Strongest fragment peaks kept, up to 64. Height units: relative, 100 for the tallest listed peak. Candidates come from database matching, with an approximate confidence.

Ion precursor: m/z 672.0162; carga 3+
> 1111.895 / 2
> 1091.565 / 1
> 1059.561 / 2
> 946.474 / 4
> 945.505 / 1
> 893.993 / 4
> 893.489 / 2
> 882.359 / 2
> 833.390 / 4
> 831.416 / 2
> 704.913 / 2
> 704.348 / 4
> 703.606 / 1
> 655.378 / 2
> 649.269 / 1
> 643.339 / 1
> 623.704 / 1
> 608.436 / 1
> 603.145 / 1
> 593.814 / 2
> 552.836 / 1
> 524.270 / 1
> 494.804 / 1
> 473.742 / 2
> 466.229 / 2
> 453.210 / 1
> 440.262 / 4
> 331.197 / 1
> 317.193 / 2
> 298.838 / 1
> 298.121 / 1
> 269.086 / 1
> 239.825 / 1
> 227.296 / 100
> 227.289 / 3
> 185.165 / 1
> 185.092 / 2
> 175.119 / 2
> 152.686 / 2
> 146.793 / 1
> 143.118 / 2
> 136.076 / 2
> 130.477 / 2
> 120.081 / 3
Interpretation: STGLNAVPSQILEGQW(ox)AAR (0.40)
Fragment assignments:
* 833.390 = y7
* 946.474 = y8
* 704.348 = y6
* 317.193 = y3
* 175.119 = y1
* 473.742 = y8(2+)
* 1059.561 = y9
* 643.339 = b7

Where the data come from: Organism: Homo sapiens. Tissue was pulverised and extracted in RIPA buffer. EVs were isolated by collagenase digestion, size exclusion chromatography and density gradient ultracentrifugation. Digestion used the PreOmics iST kit (Lys-C/trypsin). Label-free LC-MS/MS was run on an Orbitrap Exploris 480. Proteins were proteolysed with trypsin. Note that the data were acquired on Orbitrap Exploris 480 with HCD fragmentation.